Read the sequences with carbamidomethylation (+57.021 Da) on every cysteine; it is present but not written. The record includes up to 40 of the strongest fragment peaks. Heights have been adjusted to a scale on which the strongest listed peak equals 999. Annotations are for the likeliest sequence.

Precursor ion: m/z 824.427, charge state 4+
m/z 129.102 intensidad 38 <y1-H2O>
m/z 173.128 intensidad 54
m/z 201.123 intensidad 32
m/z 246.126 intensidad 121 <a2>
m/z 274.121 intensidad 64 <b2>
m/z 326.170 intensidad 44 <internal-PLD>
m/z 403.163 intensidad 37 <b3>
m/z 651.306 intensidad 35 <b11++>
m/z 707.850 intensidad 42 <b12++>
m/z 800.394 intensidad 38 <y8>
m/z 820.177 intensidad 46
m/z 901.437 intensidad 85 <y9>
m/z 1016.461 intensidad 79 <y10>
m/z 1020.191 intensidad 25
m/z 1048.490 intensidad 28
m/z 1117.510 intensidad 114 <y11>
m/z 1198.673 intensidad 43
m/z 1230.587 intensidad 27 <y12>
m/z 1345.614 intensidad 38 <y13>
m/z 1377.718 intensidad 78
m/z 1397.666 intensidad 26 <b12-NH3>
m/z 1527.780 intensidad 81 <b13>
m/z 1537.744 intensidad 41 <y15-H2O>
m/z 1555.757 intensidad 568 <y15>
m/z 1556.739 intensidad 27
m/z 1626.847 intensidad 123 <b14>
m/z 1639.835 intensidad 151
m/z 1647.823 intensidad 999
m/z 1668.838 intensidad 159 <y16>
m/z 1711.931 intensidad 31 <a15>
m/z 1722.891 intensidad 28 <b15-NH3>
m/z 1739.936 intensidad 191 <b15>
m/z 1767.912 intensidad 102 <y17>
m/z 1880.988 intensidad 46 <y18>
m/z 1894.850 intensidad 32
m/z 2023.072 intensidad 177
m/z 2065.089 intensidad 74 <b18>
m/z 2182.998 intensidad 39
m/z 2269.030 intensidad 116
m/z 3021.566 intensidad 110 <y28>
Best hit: CLENGNLKEKDILVLPLDLTDTGSHEAATK (fairly high)
PTMs: only the fixed ones
Matched intensity: 56%
Protein: Dehydrogenase/reductase SDR family member 7 (DHRS7, Q9Y394)
Residues: 94-123
Order taken from the database: C1-L2, N4-D11, P16-L17, G23-K30

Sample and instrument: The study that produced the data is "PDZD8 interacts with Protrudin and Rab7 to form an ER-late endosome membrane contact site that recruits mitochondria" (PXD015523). Derived from Homo sapiens. Sample conditions: strain: HCT116; material: cells; treatment: DSP crosslinking; extract: immunoprecipitation, on-bead tryptic digest. Proteins were digested with trypsin. Measured on Q Exactive Plus. The software merged each recognised isotope cluster into one peak at charge 1.